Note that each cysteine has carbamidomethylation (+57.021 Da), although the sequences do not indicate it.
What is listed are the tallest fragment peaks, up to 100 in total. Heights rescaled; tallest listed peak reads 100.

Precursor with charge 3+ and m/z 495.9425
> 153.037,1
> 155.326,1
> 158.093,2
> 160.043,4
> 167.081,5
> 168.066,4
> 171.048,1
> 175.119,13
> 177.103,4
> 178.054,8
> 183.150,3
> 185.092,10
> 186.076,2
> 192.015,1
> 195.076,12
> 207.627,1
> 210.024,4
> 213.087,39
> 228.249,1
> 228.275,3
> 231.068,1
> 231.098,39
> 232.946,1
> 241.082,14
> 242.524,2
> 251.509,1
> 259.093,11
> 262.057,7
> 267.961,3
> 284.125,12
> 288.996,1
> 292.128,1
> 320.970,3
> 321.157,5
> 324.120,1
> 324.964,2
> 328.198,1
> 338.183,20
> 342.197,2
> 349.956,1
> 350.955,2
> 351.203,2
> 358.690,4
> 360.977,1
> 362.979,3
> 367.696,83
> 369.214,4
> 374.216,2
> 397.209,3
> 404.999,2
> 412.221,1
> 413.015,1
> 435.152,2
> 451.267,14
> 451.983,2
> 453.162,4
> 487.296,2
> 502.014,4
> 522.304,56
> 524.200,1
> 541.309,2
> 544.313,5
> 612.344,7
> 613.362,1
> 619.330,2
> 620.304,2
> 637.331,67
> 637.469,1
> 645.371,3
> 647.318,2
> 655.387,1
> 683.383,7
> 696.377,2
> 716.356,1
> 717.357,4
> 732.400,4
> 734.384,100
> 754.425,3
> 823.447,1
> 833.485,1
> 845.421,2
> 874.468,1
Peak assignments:
158.093  y1-NH3
175.119  y1
342.197  b7++
374.216  y3
412.221  b9-H2O++
487.296  y4
541.309  b5
544.313  y5
612.344  b6
645.371  y6
655.387  a7
683.383  b7
732.400  y7
754.425  b8
823.447  b9-H2O
874.468  y9
Peptide matches:
- TRSPVAAASTGLAQR - 90%
Mods: none
Calculated mass: 1484.8059 Da
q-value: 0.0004
Neutral mass: 1484.806 Da
Residues whose order the peaks leave open: T1-V5, A13-Q14
Likely also present: EEPDAIYR, 2+, precursor 496.74. Ions: b2 259.093, y2 338.183, y3 451.267, y4 522.304, y5 637.331, y6 734.384

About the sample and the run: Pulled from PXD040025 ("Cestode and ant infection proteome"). Sample species: Temnothorax nylanderi. The proteins were cleaved with trypsin. The instrument was Q Exactive HF, and the fragmentation method was HCD.